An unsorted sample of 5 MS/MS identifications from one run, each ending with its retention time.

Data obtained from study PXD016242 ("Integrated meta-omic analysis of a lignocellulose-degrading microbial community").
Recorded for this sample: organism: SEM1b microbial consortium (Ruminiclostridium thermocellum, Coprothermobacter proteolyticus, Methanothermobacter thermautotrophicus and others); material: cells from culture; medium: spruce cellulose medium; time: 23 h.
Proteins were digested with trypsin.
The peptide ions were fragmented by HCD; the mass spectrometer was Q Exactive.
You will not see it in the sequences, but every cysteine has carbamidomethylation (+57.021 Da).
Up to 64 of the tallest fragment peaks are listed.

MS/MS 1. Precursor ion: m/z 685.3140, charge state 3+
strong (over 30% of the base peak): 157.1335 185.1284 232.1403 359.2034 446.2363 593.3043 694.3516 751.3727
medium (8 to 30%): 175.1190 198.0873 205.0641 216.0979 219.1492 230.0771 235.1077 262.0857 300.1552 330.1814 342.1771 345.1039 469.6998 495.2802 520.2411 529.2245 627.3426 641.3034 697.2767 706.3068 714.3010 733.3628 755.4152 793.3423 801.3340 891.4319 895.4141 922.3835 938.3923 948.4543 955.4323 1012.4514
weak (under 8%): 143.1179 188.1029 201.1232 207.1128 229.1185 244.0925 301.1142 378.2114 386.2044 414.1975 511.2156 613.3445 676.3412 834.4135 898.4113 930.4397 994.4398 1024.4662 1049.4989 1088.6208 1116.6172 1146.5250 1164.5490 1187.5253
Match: ALDNDQGLNTGGM[+15.9949]GTFSPSR
Match confidence: high
Peak labels:
157.1335: a2
175.1190: y1
185.1284: b2
188.1029: int. NT-28
198.0873: int. NT-18
201.1232: int. LD-28
205.0641: int. GM[+15.9949]
207.1128: int. FS-28
216.0979: int. NT
229.1185: int. LD
230.0771: int. DN
235.1077: int. FS
244.0925: int. DQ
262.0857: int. GGM[+15.9949]
300.1552: b3
301.1142: int. DQG
342.1771: y3-17
345.1039: int. DND
359.2034: y3
386.2044: a4
414.1975: b4
446.2363: y4
511.2156: b5-18
529.2245: b5
593.3043: y5
676.3412: y6-18
694.3516: y6
697.2767: b7-17
714.3010: b7
733.3628: y7-18
751.3727: y7
834.4135: y8-64
891.4319: y9-64
898.4113: y8
948.4543: y10-64
955.4323: y9
994.4398: y10-18
1012.4514: y10
1024.4662: b10-18
1049.4989: y11-64
Retention time: 26.9 min

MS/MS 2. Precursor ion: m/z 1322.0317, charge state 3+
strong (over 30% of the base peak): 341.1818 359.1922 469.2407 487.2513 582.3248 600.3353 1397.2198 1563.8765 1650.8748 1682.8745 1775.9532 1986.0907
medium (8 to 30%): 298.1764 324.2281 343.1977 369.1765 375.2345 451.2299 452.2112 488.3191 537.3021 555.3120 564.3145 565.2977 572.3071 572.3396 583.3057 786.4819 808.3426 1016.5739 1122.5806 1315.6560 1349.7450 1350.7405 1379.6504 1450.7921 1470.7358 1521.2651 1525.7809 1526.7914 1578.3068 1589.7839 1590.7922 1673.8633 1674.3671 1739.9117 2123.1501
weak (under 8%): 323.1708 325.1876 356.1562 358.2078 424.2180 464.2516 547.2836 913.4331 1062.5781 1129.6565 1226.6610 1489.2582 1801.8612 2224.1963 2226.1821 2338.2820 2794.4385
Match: GSITQLPILTM[+15.9949]PEDDITHPIPDLTGYITEGQIILSR
Match confidence: high
Peak labels:
324.2281: int. LPI
325.1876: int. ITQ-18
341.1818: b4-18
343.1977: int. ITQ
358.2078: y3-17
359.1922: b4
375.2345: y3
469.2407: b5-18
487.2513: b5
488.3191: y4
572.3071: int. PILTM[+15.9949]
572.3396: a6
582.3248: b6-18
583.3057: b6-17
600.3353: b6
786.4819: y7
1016.5739: y9
1129.6565: y10
1226.6610: y22^2
1349.7450: y12
1350.7405: y12 M+1
1397.2198: y25^2
1450.7921: y13
1470.7358: y26^2
1489.2582: y27-64^2
1521.2651: y27^2
1563.8765: y14
1589.7839: b29^2
1650.8748: y30-64^2
1673.8633: y30-18^2
1674.3671: y30-17^2
1682.8745: y30^2
1775.9532: y16
1986.0907: y18
2123.1501: y19
2224.1963: y20
Retention time: 70.8 min

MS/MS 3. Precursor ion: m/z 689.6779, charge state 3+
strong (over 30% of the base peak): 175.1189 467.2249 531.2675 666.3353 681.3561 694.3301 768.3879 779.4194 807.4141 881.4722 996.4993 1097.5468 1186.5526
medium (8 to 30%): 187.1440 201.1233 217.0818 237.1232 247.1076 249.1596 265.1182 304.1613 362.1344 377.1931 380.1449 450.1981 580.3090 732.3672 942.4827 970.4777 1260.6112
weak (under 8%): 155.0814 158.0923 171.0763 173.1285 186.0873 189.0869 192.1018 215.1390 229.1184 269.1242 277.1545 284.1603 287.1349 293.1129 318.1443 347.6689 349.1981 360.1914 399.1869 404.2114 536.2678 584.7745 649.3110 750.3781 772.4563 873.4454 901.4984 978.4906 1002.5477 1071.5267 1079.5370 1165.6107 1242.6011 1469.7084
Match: RGYPGYLYTDLSTIYER
Match confidence: high
Peak labels:
155.0814: int. PG
158.0923: y1-17
171.0763: int. ST-18
173.1285: int. LS-28
175.1189: y1
189.0869: int. ST
201.1233: int. LS
217.0818: int. TD
229.1184: int. DL
237.1232: int. YT-28
247.1076: int. YT-18
249.1596: int. YL-28
265.1182: int. YT
277.1545: int. YL
287.1349: y2-17
293.1129: int. YE
304.1613: y2
318.1443: int. GYP
347.6689: b6^2
349.1981: a3
362.1344: int. YTD-18
377.1931: b3
380.1449: int. YTD
404.2114: b7^2
450.1981: y3-17
467.2249: y3
531.2675: b5
536.2678: b9^2
580.3090: y4
584.7745: b10-18^2
666.3353: a6
681.3561: y5
694.3301: b6
750.3781: y6-18
768.3879: y6
779.4194: a7
807.4141: b7
881.4722: y7
942.4827: a8
970.4777: b8
978.4906: y8-18
996.4993: y8
1071.5267: b9
1079.5370: y9-18
1097.5468: y9
1186.5526: b10
1242.6011: y10-18
1260.6112: y10
1469.7084: b13-18
Likely also present: ITYTEAVDLLNK (2+, m/z 690.38): b2 215.1390, y7 772.4563, y8 901.4984, y9 1002.5477, y10 1165.6107
Retention time: 43.1 min

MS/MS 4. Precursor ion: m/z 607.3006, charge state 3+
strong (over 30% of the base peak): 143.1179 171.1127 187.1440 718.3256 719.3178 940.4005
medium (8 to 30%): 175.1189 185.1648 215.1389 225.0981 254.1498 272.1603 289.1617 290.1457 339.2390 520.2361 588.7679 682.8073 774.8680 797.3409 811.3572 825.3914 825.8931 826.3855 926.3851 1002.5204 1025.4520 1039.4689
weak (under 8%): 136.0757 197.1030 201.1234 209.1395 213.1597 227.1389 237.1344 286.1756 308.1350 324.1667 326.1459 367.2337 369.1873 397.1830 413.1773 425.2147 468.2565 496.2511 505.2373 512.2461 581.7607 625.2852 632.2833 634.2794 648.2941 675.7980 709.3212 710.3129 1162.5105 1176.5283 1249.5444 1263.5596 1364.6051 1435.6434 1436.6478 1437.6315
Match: GITIATSHVEYETENR
Match confidence: high
Peak labels:
136.0757: immonium Y
143.1179: a2
171.1127: b2
175.1189: y1
187.1440: int. IT-28
197.1030: int. SH-28
209.1395: int. HV-28
215.1389: int. IT
225.0981: int. SH
237.1344: int. HV
254.1498: b3-18
272.1603: b3
286.1756: int. TIA
289.1617: y2
308.1350: int. TSH-18
324.1667: int. SHV
326.1459: int. TSH
367.2337: b4-18
397.1830: int. ATSH
425.2147: int. TSHV
520.2361: y8^2
588.7679: y9^2
632.2833: y10^2
648.2941: y5
682.8073: y11^2
709.3212: y12-18^2
718.3256: y12^2
774.8680: y13^2
811.3572: y6
825.3914: y14^2
825.8931: y14^2 M+1
940.4005: y7
1039.4689: y8
1176.5283: y9
1263.5596: y10
1364.6051: y11
1435.6434: y12
1436.6478: y12 M+1
Retention time: 22.9 min

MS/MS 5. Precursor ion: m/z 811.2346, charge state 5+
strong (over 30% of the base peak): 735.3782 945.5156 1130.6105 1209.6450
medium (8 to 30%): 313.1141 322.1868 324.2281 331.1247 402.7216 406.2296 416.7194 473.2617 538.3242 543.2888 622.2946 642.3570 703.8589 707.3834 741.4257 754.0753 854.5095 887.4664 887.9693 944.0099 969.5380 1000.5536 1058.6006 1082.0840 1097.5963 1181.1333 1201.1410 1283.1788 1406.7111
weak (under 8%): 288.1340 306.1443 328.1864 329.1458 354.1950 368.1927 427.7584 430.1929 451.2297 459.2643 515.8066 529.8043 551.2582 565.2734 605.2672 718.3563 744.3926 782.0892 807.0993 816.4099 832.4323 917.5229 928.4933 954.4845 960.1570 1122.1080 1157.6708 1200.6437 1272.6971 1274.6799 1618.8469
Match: IAHENGIPLIVDNTFGTPYLIRPFEFGADIVVHSATK
Match confidence: high
Peak labels:
288.1340: int. TFG-18
306.1443: int. TFG
313.1141: int. DNT-18
322.1868: b3
324.2281: int. IPL
328.1864: int. IVD
329.1458: int. VDN
331.1247: int. DNT
368.1927: b7^2
406.2296: y4
416.7194: b8^2
427.7584: y8^2
430.1929: int. VDNT
451.2297: b4
473.2617: b9^2
529.8043: b10^2
538.3242: int. PLIVD
543.2888: y5
565.2734: b5
605.2672: b6-17
622.2946: b6
642.3570: y6
707.3834: a7
718.3563: b7-17
735.3782: b7
741.4257: y7
744.3926: b14^2
754.0753: y20^3
832.4323: b8
854.5095: y8
887.4664: y16^2
887.9693: y16^2 M+1
917.5229: a9
928.4933: b9-17
944.0099: y17^2
945.5156: b9
969.5380: y9
1000.5536: y18^2
1058.6006: b10
1082.0840: y19^2
1097.5963: y11
1130.6105: y20^2
1157.6708: b11
1181.1333: y21^2
1200.6437: y22-18^2
1201.1410: y22-17^2
1209.6450: y22^2
1272.6971: b12
1283.1788: y23^2
Retention time: 62.9 min